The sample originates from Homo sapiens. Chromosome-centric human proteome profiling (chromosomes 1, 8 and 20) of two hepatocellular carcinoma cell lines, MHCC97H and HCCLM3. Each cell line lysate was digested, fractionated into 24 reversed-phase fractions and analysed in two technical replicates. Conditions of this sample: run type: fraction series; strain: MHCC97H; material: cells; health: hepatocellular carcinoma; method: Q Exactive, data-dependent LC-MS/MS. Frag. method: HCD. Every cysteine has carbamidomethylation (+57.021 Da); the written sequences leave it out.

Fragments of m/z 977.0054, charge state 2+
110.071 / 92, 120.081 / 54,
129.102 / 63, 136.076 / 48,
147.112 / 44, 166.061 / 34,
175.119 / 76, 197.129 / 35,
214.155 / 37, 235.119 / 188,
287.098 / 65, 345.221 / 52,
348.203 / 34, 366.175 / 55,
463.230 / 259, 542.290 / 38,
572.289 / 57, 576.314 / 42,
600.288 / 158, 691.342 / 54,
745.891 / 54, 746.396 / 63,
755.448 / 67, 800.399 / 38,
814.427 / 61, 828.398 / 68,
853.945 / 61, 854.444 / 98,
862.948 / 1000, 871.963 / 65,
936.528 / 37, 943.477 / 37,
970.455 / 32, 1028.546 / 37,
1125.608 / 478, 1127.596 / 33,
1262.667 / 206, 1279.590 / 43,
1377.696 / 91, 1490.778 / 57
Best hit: LDPHLDHPCLPLAEAVR
Posterior probability: 99%
PTMs: only the fixed ones; Theoretical neutral mass: 1951.9938 Da; Bond coverage: 9 of 16; Observed mass: 1951.996 Da; Order taken from the database: L1-D2, C9-E14, A15-V16
What each peak is:
  110.071 imm. H
  175.119 y1
  235.119 int PH
  345.221 y3
  348.203 int PHL
  366.175 int HLD
  463.230 b4
  576.314 b5
  600.288 int PHLDH
  691.342 b6
  745.891 y13^2
  746.396 y13^2 isotope
  814.427 y14^2
  828.398 b7
  853.945 y15-18^2
  854.444 y15-18^2 isotope
  862.948 y15^2
  1028.546 y9
  1125.608 y10
  1262.667 y11
  1377.696 y12
  1490.778 y13